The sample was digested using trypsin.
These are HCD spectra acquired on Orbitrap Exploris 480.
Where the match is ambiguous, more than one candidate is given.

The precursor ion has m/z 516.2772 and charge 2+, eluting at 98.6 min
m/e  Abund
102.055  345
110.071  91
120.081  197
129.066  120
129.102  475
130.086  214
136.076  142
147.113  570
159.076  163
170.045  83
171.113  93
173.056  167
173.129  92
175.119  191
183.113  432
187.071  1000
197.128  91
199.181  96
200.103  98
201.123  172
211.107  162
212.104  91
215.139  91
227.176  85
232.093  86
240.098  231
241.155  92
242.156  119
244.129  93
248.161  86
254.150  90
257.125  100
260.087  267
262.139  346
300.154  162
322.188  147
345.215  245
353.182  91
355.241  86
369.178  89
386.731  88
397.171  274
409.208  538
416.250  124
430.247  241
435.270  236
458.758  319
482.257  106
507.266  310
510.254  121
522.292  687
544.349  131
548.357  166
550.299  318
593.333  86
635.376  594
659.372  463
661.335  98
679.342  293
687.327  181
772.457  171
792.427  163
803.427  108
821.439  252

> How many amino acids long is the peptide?
The peptide has 9 residues.

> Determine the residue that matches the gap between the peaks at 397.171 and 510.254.
The peaks are 113.083 apart, matching leucine or isoleucine (L/I) with residue mass 113.084.

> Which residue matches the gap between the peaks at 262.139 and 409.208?
The gap amounts to 147.069; the matching residue is phenylalanine (F) at residue mass 147.068.

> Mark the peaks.
522.292 y_4, 635.376 y_5, 147.113 y_1, 409.208 y_3, 129.102 y_1-H2O, 183.113 a_2, 262.139 y_2, 102.055 imm. E, 507.266 p-H2O++, 397.171 b_4, 821.439 y_7, 130.086 y_1-NH3, 120.081 imm. F, 300.154 internal GEI, 211.107 b_2, 510.254 b_5, 803.427 y_7-H2O, 482.257 a_5, 244.129 y_2-H2O, 369.178 a_4

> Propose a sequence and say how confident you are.
(pyro)-QVGEILFDK
Est. probability: 90%
Also possible: none close